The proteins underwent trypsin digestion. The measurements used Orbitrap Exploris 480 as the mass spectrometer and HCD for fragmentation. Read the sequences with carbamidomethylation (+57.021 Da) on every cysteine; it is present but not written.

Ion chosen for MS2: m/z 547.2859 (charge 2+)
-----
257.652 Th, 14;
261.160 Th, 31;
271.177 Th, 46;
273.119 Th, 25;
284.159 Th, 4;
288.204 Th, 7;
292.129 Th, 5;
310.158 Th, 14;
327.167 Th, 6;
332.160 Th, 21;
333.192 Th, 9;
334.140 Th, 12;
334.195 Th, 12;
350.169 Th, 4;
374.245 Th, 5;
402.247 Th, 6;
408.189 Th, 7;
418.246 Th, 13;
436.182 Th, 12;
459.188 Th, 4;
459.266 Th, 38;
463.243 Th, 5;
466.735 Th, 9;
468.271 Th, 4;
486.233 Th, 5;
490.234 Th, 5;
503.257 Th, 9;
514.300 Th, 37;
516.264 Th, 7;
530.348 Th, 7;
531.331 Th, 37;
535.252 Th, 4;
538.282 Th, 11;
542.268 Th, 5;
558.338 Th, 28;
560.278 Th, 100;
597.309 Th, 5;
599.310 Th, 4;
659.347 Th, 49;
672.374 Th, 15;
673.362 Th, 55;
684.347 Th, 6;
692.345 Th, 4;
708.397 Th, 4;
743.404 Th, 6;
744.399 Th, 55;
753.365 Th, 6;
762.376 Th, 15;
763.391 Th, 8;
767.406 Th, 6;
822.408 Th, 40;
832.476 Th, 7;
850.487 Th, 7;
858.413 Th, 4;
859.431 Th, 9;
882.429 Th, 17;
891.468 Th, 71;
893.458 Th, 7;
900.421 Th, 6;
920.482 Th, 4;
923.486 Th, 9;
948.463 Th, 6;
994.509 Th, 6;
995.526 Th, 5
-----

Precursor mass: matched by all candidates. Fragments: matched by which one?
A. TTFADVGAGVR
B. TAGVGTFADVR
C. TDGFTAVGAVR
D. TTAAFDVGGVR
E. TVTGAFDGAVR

A. How many b and y ions match? 7 for A, 0 for B, 1 for C, 1 for D and 2 for E.

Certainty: high, 99%
Explained peaks:
mz,ion
891.468,y9
673.362,y7
744.399,y8
459.266,y5
558.338,y6
332.160,b3-18
334.140,int. FAD
538.282,precursor-18(2+)
402.247,y4
350.169,b3